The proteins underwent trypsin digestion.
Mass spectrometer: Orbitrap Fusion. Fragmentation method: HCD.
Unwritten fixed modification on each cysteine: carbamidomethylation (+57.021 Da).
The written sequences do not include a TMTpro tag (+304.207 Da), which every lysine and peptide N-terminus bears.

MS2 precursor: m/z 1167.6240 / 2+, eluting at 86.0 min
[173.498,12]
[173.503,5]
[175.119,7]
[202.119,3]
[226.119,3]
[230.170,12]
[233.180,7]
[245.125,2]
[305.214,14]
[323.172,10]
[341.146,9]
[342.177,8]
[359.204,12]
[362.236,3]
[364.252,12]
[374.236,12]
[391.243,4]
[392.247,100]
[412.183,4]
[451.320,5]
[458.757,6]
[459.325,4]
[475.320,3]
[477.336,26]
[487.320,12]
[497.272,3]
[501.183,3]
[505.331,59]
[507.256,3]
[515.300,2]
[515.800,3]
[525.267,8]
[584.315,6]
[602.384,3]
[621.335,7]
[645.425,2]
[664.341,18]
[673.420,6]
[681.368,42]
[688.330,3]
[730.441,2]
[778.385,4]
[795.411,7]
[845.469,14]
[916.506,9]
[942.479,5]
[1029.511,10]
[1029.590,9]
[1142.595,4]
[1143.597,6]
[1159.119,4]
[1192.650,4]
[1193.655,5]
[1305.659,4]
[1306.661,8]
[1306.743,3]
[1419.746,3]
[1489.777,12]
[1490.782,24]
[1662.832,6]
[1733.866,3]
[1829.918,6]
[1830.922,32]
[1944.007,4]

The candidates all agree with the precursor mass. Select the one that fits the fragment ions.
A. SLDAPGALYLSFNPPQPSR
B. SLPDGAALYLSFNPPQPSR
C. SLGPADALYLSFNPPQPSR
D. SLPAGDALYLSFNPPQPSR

SLPAGDALYLSFNPPQPSR, listed as D.

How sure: high
Peak annotations: 175.12: y1 +R, 359.20: y3 +PS, 584.32: y5 +PQ, 681.37: y6 +P, 795.41: y7 +N, 942.48: y8 +F, 1029.51: y9 +S, 1142.60: y10 +L, 1305.66: y11 +Y, 1489.78: y13 +AL, 1829.92: y17, 392.25: b1 +S, 505.33: b2 +L, 602.38: b3 +P, 673.42: b4 +A, 730.44: b5 +G, 845.47: b6 +D, 916.51: b7 +A, 1029.59: b8 +L, 1192.65: b9 +Y, 245.13: y2-NH3, 342.18: y3-NH3, 664.34: y6-NH3, 778.39: y7-NH3, 487.32: b2-H2O, 364.25: a1, 477.34: a2, 645.43: a4, 1159.12: prec-NH3²⁺, 226.12: internal PQ, 323.17: internal PPQ, 341.15: internal PAGD, 412.18: internal PAGDA, 507.26: internal PPQPS, 525.27: internal PAGDAL, 305.21: whole tag, 1193.66: b9 13C